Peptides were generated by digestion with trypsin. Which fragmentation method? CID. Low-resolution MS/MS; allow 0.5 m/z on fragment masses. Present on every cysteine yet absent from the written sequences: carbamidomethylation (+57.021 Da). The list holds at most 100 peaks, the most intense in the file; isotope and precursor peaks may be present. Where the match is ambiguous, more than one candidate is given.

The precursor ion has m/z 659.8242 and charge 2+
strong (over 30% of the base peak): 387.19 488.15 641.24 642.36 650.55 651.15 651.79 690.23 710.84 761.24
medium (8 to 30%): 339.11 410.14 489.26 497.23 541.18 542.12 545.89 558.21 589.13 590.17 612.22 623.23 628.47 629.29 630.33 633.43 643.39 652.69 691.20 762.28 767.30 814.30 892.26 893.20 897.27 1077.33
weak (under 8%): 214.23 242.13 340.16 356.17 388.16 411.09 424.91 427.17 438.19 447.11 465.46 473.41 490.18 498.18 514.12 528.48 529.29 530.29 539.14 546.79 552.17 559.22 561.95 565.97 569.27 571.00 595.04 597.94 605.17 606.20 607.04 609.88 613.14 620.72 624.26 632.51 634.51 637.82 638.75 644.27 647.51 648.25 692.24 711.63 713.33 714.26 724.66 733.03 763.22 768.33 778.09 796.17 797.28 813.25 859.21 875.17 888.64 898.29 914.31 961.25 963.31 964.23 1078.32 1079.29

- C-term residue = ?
  Arginine, i.e. R.

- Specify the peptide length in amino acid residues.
  12 residues.

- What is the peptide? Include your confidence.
  QLNAMATTTPDR (prob. 0.99)

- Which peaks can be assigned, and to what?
  - b2, 242.13
- b3-NH3, 339.11
- b3, 356.17
- y3, 387.19
- y3 isotope, 388.16
- b4-NH3, 410.14
- b4-NH3 isotope, 411.09
- b4, 427.17
- y4, 488.15
- y4 isotope, 489.26
- b5-NH3, 541.18
- b5, 558.21
- y5, 589.13
- b6-NH3, 612.22
- b6-NH3 isotope, 613.14
- precursor-H2O 2+, 650.55
- y6, 690.23
- y6 isotope, 691.20
- y7, 761.24
- y7 isotope, 762.28
- b8-H2O, 813.25
- b8-NH3, 814.30
- y8, 892.26
- b9-H2O, 914.31
- y9, 963.31
- y10, 1077.33
- y10 isotope, 1078.32

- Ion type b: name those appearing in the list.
  b2, b3, b4 and b5.

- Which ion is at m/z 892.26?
  Ion y8 is the peak at m/z 892.26: the last 8 residues (MATTTPDR), charge 1+.